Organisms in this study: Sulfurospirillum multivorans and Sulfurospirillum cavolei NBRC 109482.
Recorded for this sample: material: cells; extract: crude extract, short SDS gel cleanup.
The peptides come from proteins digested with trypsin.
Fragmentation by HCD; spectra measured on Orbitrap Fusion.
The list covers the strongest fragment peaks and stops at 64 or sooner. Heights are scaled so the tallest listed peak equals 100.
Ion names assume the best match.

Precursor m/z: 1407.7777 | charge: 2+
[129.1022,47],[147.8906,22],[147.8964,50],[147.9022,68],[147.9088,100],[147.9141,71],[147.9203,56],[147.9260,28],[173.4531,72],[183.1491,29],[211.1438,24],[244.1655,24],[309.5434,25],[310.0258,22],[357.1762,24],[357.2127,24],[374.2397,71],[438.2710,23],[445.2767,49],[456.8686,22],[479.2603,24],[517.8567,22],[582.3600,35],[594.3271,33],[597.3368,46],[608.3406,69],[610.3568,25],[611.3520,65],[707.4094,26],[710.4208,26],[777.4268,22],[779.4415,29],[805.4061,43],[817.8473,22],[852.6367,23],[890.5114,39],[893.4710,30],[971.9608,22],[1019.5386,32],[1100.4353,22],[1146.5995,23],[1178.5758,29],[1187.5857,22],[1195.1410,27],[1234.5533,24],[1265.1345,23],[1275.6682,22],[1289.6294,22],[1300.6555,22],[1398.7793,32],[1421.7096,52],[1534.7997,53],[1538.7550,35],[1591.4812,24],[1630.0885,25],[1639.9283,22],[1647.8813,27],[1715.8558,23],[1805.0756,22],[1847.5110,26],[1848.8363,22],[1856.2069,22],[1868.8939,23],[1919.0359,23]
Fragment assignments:
y7 805.4061
y9 1019.5386
y13 1421.7096
y14 1534.7997
y15 1647.8813
y18 1919.0359
y23^2 1195.1410
b6 611.3520
b7 710.4208
y1-H2O 129.1022
b6-NH3 594.3271
b8-H2O 779.4415
p-H2O^2 1398.7793
int AVSV 357.2127
Match: IALQNAVSVASLLLTTEATITNAKEDK [high, 90%]
Molecular formula: C122H212N32O43
Theoretical neutral mass: 2813.5386 Da
Error: +0.8 ppm
Share of listed intensity explained: 24%
Bonds covered: 9 of 26
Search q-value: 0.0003
Taxon: Sulfurospirillum multivorans
Precursor neutral mass: 2813.541 Da
Residues the ladder does not order: I1-Q4, N5-A6, S8-V9, A10-L12, T15-A18, T19-I20, T21-K27